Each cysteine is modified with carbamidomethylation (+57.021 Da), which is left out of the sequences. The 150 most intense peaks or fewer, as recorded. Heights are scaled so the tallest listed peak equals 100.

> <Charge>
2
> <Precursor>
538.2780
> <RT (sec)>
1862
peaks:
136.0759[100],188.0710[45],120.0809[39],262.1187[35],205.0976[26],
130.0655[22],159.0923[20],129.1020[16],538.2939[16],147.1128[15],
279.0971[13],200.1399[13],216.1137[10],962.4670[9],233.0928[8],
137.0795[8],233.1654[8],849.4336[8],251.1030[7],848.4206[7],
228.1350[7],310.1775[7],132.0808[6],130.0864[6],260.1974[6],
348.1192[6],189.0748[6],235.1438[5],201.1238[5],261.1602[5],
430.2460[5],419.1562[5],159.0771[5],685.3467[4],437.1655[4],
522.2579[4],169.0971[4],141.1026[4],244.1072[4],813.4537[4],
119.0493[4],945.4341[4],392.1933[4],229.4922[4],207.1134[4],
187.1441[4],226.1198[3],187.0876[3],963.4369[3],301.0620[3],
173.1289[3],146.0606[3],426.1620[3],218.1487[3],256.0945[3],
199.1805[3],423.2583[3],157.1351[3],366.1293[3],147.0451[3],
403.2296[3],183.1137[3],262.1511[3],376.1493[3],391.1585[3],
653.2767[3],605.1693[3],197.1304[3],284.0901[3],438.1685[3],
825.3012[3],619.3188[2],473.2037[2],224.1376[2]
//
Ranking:
  INYDFLYK [0.98]
Chemical formula: C53H74N10O14 | Precursor mass error: +2.6 ppm | Intensity explained: 38% | Bond coverage: 6 of 7 | Measured neutral mass: 1074.541 Da | Residues whose order the peaks leave open: D4-F5
Explained peaks:
- 147.1128: y1 +K
- 310.1775: y2 +Y
- 423.2583: y3 +L
- 685.3467: y5 +DF
- 848.4206: y6 +Y
- 962.4670: y7 +N
- 228.1350: b2 +IN
- 129.1020: y1-H2O
- 130.0864: y1-NH3
- 945.4341: y7-NH3
- 200.1399: a2
- 120.0809: immonium F
- 136.0759: immonium Y
- 137.0795: immonium Y M+1

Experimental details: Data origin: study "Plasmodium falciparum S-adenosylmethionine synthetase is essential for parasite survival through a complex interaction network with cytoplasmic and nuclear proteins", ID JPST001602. Sample details: organism: Plasmodium falciparum; strain: NF54; extract: streptavidin pull-down of biotinylated proteins; method: nanoLC-MS/MS Orbitrap Exploris 480 DDA positive mode. The enzyme used for digestion was trypsin. Note that fragmentation was by HCD.